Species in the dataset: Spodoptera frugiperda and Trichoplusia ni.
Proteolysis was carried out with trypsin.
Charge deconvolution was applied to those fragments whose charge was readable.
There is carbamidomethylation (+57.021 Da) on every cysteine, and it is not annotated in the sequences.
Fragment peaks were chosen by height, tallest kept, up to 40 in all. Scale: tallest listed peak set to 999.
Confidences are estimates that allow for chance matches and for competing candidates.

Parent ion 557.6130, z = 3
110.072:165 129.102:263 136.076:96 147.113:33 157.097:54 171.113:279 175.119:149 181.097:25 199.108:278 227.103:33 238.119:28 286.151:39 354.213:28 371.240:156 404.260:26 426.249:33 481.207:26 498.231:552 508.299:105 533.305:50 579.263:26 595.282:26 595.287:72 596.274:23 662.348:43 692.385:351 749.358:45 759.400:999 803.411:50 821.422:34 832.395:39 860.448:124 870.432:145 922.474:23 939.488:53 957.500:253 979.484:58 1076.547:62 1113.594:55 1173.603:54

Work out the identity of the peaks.
110.072: H immonium | 175.119: y1 | 286.151: b2 | 354.213: y3-NH3 | 371.240: y3 | 481.207: b4-NH3 | 498.231: b4 | 508.299: y4 | 595.282: b5 | 692.385: y6 | 749.358: b7 | 803.411: y7-H2O | 821.422: y7 | 832.395: b8-H2O | 922.474: y8 | 1076.547: y10 | 1173.603: y11

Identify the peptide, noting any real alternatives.
REPDPPGTEPSHPVR (0.99)

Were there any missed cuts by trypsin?
Yes, 1; the enzyme did not cut after R1.

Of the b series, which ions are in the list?
b2, b4, b5 and b7.

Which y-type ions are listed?
y1, y3, y4, y6, y7, y8, y10 and y11.